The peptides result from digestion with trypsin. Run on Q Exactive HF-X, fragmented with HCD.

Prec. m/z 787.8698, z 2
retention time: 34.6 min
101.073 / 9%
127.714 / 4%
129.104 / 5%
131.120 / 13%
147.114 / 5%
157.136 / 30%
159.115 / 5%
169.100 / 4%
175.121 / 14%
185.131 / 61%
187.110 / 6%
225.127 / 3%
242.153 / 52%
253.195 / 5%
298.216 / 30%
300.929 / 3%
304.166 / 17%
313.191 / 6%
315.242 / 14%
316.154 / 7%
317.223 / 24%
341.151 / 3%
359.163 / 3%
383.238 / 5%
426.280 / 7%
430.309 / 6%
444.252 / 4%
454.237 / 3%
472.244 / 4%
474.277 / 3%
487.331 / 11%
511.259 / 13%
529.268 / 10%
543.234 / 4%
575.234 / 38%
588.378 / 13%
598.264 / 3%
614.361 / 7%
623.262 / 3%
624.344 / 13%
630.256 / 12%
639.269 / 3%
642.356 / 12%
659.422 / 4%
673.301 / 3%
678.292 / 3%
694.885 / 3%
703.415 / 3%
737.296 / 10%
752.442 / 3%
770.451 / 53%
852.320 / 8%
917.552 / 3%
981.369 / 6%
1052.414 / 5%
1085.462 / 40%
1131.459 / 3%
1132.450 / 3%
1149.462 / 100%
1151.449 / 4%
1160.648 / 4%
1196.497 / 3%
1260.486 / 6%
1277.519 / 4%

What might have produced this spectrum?
AILQPAEDNGM[Oxidation]DER, probability 99%

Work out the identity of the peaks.
101.073 imm Q, 157.136 a2, 169.100 int PA, 175.121 y1, 185.131 b2, 242.153 int LQ, 298.216 b3, 304.166 y2, 426.280 b4, 543.234 y10-CH4SO(2+), 575.234 y10(2+), 630.256 y11-H2O(2+), 639.269 y11(2+), 673.301 y6-CH4SO, 737.296 y6, 852.320 y7, 981.369 y8, 1052.414 y9, 1085.462 y10-CH4SO, 1131.459 y10-H2O, 1149.462 y10, 1260.486 y11-NH3, 1277.519 y11

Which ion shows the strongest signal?
The ion y10 accounts for m/z 1149.462: the last 10 residues (PAEDNGMDER), charge 1+.

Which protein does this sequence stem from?
Thymidylate kinase (tmk, A0A9Q3SU05, Leuconostoc gasicomitatum), residues 53 to 66.

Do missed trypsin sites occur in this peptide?
The peptide contains none.